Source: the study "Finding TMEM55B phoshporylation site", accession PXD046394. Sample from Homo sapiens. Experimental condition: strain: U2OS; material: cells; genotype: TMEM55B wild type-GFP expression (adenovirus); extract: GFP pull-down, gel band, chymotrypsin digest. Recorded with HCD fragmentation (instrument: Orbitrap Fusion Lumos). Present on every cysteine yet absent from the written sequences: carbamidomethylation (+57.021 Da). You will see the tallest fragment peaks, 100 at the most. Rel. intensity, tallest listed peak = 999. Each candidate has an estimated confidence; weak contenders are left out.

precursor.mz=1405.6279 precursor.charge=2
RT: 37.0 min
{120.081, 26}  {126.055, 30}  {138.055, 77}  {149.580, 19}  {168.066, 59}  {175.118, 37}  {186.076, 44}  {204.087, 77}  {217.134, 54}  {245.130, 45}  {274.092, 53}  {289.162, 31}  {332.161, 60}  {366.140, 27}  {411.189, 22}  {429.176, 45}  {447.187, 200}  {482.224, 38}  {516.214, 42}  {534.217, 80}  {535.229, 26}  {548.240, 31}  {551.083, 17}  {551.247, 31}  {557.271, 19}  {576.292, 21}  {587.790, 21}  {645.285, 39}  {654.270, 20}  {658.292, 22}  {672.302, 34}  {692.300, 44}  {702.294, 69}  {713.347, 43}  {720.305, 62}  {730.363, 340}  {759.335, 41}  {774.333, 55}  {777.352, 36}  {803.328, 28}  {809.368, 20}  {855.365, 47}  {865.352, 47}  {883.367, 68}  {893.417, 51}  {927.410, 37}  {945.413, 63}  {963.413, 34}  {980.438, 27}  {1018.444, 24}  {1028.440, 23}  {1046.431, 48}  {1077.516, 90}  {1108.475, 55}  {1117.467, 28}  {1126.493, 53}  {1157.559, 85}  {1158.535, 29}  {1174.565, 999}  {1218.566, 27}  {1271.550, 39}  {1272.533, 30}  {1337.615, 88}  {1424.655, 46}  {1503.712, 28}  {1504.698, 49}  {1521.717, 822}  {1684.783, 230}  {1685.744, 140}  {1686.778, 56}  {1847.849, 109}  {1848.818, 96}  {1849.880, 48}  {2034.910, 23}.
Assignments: 175.12 -> y1 +R | 289.16 -> y2 +N | 576.29 -> y4 +TW | 730.36 -> y6 +PG | 893.42 -> y7 +Y | 1077.52 -> y9 +PS | 1174.57 -> y10 +P | 1337.62 -> y11 +Y | 1424.66 -> y12 +S | 1521.72 -> y13 +P | 1684.78 -> y14 +Y | 1847.85 -> y15 +Y | 777.35 -> b8 | 963.41 -> b9 +W | 1126.49 -> b10 +Y | 713.35 -> y6-NH3 | 1157.56 -> y10-NH3 | 1503.71 -> y13-H2O | 1504.70 -> y13-NH3 | 557.27 -> b6-H2O | 672.30 -> b7-H2O | 759.34 -> b8-H2O | 945.41 -> b9-H2O | 1108.48 -> b10-H2O | 1271.55 -> b11-H2O | 217.13 -> int PF-CO | 245.13 -> int PF | 332.16 -> int PFS | 447.19 -> int PFSD | 534.22 -> int PFSDS | 120.08 -> immonium F
Candidate: AATPFSDSWYYPSYPPSYPGTWNR
ID confidence: 99%
Alternative assignments: none in contention
PTMs: none | Elemental formula: C134H172N30O38 | Calculated monoisotopic mass: 2809.2449 Da | Mass error: -1.3 ppm | Explained intensity: 68% | Bonds covered: 13 of 23 | Protein: Store-operated calcium entry-associated regulatory factor (SARAF, Q96BY9) | Position in protein: 282-305 | Precursor neutral mass: 2809.241 Da